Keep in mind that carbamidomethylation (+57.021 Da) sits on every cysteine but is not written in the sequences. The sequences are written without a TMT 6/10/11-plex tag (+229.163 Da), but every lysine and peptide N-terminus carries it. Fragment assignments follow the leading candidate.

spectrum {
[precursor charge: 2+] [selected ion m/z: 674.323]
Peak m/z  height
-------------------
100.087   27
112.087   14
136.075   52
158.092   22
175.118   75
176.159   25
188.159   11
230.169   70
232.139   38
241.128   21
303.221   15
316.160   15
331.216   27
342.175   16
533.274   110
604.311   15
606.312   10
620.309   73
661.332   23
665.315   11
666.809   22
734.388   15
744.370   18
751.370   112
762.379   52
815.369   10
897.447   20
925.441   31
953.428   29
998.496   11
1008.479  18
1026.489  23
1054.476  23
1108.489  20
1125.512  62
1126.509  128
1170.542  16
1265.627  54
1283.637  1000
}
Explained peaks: y1 = 175.118, y7 = 815.369, b1 = 331.216, b3 = 533.274, b4 = 604.311, b5 = 661.332, b6 = 762.379, b7 = 925.441, b8 = 1026.489, y1-NH3 = 158.092, y7-CH4SO = 751.370, y9-CH4SO = 953.428, b6-H2O = 744.370, b8-H2O = 1008.479, a1 = 303.221, a6 = 734.388, a7 = 897.447, a8 = 998.496, p-H2O 2+ = 665.315, imm R-NH3 = 112.087, imm Y = 136.075, intact tag = 230.169
What it could be: {"TSDAGTYTM(ox)R": "99%"}
Elemental formula: C52[13C]4H91N14[15N]O21S
Explained intensity: 33%
Bond coverage: 8 of 9
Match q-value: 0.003
Protein's organism: Nematostella vectensis
Measured neutral mass: 1346.631 Da
Residues whose order the peaks leave open: S2-D3

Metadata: Biological source: Nematostella vectensis. Conditions of this sample: material: decellularized mesoglea (extracellular matrix). The proteins had been digested by trypsin. The spectra were recorded on Q Exactive.